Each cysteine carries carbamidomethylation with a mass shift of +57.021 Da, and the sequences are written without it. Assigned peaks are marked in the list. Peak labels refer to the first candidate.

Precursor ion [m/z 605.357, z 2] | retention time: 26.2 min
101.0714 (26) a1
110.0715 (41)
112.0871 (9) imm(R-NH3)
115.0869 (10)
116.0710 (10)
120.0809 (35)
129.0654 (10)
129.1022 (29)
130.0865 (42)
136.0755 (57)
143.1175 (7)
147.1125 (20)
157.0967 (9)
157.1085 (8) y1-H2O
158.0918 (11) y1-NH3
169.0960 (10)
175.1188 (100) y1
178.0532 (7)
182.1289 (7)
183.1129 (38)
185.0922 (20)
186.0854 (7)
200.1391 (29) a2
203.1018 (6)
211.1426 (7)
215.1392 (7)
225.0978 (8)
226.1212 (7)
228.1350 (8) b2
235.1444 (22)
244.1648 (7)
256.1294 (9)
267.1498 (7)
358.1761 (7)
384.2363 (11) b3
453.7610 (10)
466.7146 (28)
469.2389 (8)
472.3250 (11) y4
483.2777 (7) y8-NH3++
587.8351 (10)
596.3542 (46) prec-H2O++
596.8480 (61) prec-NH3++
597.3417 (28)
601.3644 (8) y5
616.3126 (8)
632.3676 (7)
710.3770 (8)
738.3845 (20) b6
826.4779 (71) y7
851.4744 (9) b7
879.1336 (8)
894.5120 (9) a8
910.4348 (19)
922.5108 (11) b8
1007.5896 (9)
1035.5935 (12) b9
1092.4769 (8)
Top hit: QVRPQELALR
Match probability: 0.99
Modified residues: none | Intensity explained: 44% | Cleavages seen: 7 of 9 | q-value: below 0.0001 | Protein match: Isoform 3 of Transcriptional coactivator YAP1 (YAP1, P46937-3) | Measured neutral mass: 1208.699 Da | Order not fixed by the main ion series: Q1-V2, P4-Q5

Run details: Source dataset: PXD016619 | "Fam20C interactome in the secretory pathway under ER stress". Organism: Homo sapiens. Sample details: strain: HepG2; material: cells; genotype: FLAG-tagged Fam20C overexpression; extract: anti-FLAG immunoprecipitation, in-gel digest. Enzyme: trypsin. The fragmentation method was HCD, and the measurements were made on Q Exactive.